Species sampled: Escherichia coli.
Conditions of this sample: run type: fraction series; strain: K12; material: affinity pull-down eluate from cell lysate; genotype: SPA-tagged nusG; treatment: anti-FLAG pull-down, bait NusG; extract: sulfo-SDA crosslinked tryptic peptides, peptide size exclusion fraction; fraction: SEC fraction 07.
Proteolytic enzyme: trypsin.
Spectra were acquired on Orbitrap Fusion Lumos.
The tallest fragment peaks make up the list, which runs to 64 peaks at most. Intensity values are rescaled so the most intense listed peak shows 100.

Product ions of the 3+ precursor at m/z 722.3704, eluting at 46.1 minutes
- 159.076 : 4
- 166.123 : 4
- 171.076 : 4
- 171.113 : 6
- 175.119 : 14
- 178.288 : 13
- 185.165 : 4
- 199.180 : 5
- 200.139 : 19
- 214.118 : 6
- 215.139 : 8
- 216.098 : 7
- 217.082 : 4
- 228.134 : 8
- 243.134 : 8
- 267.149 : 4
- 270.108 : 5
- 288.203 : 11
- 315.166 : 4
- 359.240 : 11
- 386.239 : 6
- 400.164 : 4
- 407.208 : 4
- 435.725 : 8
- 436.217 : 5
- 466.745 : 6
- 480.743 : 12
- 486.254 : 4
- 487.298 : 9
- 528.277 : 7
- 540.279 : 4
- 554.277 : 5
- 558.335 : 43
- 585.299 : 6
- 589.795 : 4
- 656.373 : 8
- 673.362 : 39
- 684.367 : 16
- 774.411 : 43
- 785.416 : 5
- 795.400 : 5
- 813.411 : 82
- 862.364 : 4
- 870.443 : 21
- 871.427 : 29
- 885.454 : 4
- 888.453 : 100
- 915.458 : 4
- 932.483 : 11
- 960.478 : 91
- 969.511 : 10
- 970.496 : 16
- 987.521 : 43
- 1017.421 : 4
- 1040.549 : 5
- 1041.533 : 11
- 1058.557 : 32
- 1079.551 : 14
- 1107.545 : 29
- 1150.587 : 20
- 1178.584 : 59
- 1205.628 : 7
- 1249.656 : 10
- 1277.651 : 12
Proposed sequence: ERIEGVEFFAVNTDAQALR, almost certain
Modifications: none; Molecular formula: C95H149N27O31; Error: -0.9 ppm; Backbone bonds with an ion: 15 of 18; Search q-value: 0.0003; From protein: Cell division protein FtsZ (ftsZ, P0A9A8); Species: Escherichia coli; Measured neutral mass: 2164.089 Da
Annotated peaks:
* 171.113 = internal AV
* 175.119 = y1
* 214.118 = internal VN
* 215.139 = internal IE-CO
* 216.098 = internal NT
* 217.082 = internal TD
* 243.134 = internal IE
* 288.203 = y2
* 315.166 = internal VNT
* 359.240 = y3
* 407.208 = b7 2+
* 435.725 = y8-H2O 2+
* 436.217 = y8-NH3 2+
* 480.743 = b8 2+
* 487.298 = y4
* 528.277 = b4
* 554.277 = b9 2+
* 558.335 = y5
* 585.299 = b5
* 589.795 = b10 2+
* 656.373 = a6
* 673.362 = y6
* 684.367 = b6
* 774.411 = y7
* 785.416 = a7
* 795.400 = b7-H2O
* 813.411 = b7
* 870.443 = y8-H2O
* 871.427 = y8-NH3
* 888.453 = y8
* 932.483 = a8
* 960.478 = b8
* 969.511 = y9-H2O
* 970.496 = y9-NH3
* 987.521 = y9
* 1040.549 = y10-H2O
* 1041.533 = y10-NH3
* 1058.557 = y10
* 1079.551 = a9
* 1107.545 = b9
* 1150.587 = a10
* 1178.584 = b10
* 1205.628 = y11
* 1249.656 = a11
* 1277.651 = b11